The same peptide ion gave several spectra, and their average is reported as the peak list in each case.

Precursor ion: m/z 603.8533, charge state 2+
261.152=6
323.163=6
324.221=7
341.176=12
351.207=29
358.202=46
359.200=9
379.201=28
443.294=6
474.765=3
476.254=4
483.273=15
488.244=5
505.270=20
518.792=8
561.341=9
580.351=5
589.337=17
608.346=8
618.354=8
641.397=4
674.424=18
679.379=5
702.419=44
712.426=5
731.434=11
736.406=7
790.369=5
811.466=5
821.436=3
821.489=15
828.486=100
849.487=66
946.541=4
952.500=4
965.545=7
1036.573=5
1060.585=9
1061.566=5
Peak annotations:
m/z 261.152: y2
m/z 324.221: internal-PLL
m/z 341.176: y3-NH3
m/z 351.207: a4
m/z 358.202: y3
m/z 359.200: y3 isotope
m/z 379.201: b4
m/z 474.765: y8-NH3++
m/z 476.254: b5
m/z 483.273: y8++
m/z 488.244: y4-NH3
m/z 505.270: y4
m/z 518.792: y9++
m/z 561.341: a6
m/z 589.337: b6
m/z 618.354: y5
m/z 674.424: a7
m/z 702.419: b7
m/z 731.434: y6
m/z 811.466: y7-NH3
m/z 821.489: a8
m/z 828.486: y7
m/z 849.487: b8
m/z 946.541: b9
m/z 965.545: y8
m/z 1036.573: y9
m/z 1060.585: b10
Putative peptide: GIAHPLLFPNK
Confidence in the match: 0.99
Competing matches: none found
Mods: none
Explained intensity: 89%
Cleavages seen: 9 of 10
Residues the ladder does not order: G1-I2

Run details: The biological source of the sample is Zea mays. Fragmentation: CID.